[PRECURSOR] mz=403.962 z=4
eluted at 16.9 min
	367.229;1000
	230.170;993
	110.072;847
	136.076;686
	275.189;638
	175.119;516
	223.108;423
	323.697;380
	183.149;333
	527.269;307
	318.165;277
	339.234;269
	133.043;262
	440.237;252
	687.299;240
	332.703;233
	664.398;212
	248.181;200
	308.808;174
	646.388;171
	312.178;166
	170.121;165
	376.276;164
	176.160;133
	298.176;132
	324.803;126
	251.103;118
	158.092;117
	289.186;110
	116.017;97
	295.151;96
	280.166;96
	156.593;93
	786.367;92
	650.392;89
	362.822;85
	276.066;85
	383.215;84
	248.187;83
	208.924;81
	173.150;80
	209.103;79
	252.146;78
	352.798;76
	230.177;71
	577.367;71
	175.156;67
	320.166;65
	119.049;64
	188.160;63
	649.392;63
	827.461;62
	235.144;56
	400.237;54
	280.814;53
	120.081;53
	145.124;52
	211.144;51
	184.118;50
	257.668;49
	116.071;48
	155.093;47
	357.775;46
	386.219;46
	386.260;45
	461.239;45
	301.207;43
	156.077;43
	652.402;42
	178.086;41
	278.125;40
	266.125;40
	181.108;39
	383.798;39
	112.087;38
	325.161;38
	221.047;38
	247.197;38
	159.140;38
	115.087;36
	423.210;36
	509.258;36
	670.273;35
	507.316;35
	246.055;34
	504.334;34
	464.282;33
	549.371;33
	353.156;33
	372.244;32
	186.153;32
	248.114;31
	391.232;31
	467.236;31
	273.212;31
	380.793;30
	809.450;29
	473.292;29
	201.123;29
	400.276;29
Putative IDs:
#1 (+229.16)-HPISYVC(+57.02)SGAHR, 0.99
Modifications: a TMT 6/10/11-plex tag on the N-terminus and carbamidomethylation on C7; Molecular formula: C67[13C]4H110N21[15N]O19S; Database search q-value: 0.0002; From protein: Uncharacterized protein C6orf132 (C6orf132, Q5T0Z8); Residues: 1173-1184; Taxon: Homo sapiens
Identified fragments: y(1) 175.12, y(2) 312.18, y(2)^2 156.59, y(3) 383.22, y(4) 440.24, y(5) 527.27, y(6) 687.30, y(7) 786.37, b(1) 367.23, b(1)^2 184.12, b(2) 464.28, b(3) 577.37, b(3)^2 289.19, b(4) 664.40, b(4)^2 332.70, b(5) 827.46, y(1)-NH3 158.09, y(2)-NH3 295.15, y(4)-NH3 423.21, y(5)-H2O 509.26, y(6)-NH3 670.27, b(4)-H2O 646.39, b(4)-H2O^2 323.70, b(5)-H2O 809.45, a(1) 339.23, a(3) 549.37, int AH-CO 181.11, int PI-CO 183.15, int IS 201.12, int AH 209.10, int PI 211.14, int SY-CO 223.11, int SY 251.10, int GAH 266.13, int PIS-H2O 280.17, int PIS 298.18, int SGAH 353.16, int PISY 461.24, Imm-H 110.07, Imm-R-NH3 112.09, Imm-C(cam) 133.04, Imm-Y 136.08, whole tag 230.17

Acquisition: Organism of origin: Homo sapiens. Sample conditions: run type: fraction series; material: cells; fraction: 8. The enzyme used for digestion was trypsin. Acquisition details: instrument Q Exactive HF, fragmentation HCD.